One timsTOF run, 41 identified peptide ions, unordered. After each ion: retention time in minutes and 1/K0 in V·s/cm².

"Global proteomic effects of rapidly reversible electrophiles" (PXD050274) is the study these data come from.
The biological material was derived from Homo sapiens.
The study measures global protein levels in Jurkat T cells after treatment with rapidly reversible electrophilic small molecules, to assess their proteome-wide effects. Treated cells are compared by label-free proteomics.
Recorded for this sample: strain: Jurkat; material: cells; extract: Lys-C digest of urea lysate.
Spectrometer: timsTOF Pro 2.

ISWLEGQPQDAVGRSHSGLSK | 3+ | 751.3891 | 28.5 min | 0.939
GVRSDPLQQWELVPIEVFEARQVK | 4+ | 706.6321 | 47.1 min | 0.935
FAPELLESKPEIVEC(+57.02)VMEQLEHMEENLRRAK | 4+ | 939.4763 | 51.7 min | 1.069
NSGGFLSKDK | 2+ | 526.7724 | 17.5 min | 0.854
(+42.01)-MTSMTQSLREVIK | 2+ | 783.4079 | 41.2 min | 1.099
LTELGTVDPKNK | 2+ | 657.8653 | 21.4 min | 0.992
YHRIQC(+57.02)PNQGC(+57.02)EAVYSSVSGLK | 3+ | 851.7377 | 26.5 min | 0.941
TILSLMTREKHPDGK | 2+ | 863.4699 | 25.4 min | 1.110
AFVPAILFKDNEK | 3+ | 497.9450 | 36.9 min | 0.835
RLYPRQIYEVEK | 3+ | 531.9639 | 23.6 min | 0.843
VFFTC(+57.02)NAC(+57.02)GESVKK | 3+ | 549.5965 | 24.7 min | 0.829
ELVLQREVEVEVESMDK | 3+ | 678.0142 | 40.9 min | 0.892
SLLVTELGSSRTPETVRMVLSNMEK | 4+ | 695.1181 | 42.2 min | 0.944
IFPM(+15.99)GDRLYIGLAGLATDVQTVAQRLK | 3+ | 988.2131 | 51.4 min | 1.223
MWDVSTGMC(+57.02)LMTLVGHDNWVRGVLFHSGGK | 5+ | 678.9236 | 49.2 min | 0.897
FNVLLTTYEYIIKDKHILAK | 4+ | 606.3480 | 44.7 min | 0.844
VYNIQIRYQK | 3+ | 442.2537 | 25.9 min | 0.761
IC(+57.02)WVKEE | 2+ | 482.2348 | 26.6 min | 0.801
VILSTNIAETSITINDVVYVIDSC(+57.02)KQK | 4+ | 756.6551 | 48.9 min | 0.967
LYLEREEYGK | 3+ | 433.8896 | 22.9 min | 0.740
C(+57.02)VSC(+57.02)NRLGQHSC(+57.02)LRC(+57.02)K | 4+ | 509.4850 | 15.4 min | 0.755
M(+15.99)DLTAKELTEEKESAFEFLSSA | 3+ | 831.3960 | 42.0 min | 0.939
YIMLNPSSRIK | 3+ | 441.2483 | 27.5 min | 0.779
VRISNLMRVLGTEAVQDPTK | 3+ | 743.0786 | 35.7 min | 0.925
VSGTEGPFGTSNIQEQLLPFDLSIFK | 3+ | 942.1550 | 54.2 min | 1.025
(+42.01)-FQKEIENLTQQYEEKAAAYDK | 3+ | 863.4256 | 26.3 min | 1.010
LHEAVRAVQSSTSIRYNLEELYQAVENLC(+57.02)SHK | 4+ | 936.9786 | 44.2 min | 1.092
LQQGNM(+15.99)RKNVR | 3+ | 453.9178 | 18.2 min | 0.716
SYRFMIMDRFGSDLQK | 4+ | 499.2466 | 35.0 min | 0.820
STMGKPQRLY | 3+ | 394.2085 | 20.1 min | 0.742
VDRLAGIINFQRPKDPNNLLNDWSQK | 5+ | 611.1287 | 37.6 min | 0.897
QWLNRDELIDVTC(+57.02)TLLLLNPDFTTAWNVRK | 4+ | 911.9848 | 54.5 min | 1.069
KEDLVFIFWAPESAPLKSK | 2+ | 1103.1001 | 42.5 min | 1.242
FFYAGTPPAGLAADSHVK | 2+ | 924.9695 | 31.9 min | 1.161
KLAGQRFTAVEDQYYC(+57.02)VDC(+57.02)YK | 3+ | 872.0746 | 29.3 min | 0.952
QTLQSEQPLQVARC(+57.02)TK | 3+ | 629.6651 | 23.9 min | 0.897
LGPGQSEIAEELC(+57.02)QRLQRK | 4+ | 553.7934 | 33.1 min | 0.758
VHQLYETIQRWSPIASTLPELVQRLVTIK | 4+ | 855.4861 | 52.6 min | 1.025
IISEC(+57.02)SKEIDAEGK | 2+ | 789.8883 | 20.0 min | 1.016
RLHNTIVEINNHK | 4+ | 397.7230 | 17.4 min | 0.727
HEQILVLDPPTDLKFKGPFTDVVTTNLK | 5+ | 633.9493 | 41.5 min | 0.961